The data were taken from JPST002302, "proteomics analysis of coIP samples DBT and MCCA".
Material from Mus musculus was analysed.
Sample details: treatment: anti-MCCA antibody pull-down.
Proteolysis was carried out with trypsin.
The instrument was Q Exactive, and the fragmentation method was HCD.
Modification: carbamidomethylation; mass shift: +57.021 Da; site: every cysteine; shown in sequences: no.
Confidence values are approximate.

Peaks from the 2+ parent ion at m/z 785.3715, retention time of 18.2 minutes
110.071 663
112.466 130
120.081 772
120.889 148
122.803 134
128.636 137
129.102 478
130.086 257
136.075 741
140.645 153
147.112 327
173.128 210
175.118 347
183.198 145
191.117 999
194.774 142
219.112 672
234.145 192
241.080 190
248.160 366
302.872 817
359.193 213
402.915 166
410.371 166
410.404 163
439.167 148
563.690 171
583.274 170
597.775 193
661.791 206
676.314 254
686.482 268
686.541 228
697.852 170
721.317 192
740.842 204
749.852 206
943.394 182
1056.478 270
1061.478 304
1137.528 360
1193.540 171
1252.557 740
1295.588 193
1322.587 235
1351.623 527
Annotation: 147.112: y1 +K | 248.160: y2 +T | 1252.557: y10 | 1351.623: y11 +V | 676.314: y11^2+ | 749.852: y12^2+ +F | 219.112: b2 +AF | 943.394: b8 | 1056.478: b9 +L | 1193.540: b10 +H | 1322.587: b11 +E | 661.791: b11^2+ | 129.102: y1-18 | 130.086: y1-17 | 359.193: y3-18 | 740.842: y12-18^2+ | 191.117: a2 | 110.071: Imm-H | 120.081: Imm-F
Leading candidate: AFVDSCLQLHETK plus a sodium ion in place of a proton (+21.982 Da), site not determined, fairly high
Protein match: Long-chain specific acyl-CoA dehydrogenase, mitochondrial (Acadl, P51174); Organism: Mus musculus